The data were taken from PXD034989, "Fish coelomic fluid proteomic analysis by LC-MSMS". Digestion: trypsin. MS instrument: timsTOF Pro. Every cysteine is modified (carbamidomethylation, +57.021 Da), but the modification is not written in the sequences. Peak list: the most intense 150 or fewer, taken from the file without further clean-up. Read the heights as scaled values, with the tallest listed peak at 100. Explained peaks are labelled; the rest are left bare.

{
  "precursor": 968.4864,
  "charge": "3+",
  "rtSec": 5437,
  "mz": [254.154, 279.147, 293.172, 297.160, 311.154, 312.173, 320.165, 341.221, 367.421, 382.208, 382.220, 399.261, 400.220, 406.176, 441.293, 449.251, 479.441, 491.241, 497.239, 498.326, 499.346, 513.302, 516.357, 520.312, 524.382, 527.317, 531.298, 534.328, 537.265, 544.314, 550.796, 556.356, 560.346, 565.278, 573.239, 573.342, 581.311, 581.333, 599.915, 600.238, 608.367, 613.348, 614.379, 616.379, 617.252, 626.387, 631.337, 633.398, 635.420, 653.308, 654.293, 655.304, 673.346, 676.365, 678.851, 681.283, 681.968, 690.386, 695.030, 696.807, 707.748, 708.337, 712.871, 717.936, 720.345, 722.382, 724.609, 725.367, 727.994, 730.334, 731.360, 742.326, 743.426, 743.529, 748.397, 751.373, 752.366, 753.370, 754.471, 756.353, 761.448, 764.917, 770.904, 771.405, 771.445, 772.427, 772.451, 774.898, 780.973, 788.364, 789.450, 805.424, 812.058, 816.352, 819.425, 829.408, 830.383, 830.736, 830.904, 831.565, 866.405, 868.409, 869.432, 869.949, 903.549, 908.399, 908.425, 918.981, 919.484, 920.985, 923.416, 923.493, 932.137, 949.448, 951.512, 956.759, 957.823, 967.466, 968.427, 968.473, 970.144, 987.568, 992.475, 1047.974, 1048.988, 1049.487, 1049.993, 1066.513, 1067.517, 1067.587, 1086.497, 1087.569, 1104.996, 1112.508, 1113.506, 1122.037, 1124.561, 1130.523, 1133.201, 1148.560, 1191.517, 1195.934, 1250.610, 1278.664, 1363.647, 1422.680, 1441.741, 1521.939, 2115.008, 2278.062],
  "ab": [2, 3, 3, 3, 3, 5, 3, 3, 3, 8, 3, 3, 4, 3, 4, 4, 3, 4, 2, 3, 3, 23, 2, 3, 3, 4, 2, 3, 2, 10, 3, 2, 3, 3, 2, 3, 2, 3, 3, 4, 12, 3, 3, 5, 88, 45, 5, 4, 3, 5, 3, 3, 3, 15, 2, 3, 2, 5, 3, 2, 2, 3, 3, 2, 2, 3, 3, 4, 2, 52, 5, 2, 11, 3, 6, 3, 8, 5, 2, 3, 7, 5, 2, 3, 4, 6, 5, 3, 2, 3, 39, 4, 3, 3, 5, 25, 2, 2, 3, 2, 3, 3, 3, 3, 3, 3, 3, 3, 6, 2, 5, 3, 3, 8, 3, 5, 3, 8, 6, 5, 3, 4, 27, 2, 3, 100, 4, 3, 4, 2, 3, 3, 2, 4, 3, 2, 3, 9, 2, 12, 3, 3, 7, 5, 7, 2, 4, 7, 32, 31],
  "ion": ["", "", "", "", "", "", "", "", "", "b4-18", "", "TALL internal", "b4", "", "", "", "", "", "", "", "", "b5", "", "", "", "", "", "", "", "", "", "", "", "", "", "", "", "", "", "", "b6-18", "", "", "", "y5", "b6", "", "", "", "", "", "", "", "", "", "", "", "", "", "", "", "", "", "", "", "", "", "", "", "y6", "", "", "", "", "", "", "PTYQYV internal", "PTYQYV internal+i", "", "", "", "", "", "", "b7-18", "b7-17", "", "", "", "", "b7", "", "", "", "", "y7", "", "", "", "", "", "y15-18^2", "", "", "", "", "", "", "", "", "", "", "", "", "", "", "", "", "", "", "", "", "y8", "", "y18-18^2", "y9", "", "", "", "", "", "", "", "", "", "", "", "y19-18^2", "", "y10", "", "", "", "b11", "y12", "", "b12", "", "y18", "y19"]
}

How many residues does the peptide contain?
Number of residues: 25.

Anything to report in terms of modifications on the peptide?
No, none to report.

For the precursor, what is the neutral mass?
First m/z − 1.00728, then × 3: 2902.437 Da.

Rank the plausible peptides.
VQTALLYPTYQYVNTVGYVLPDDDR
Match confidence: high
Alternatives: n/a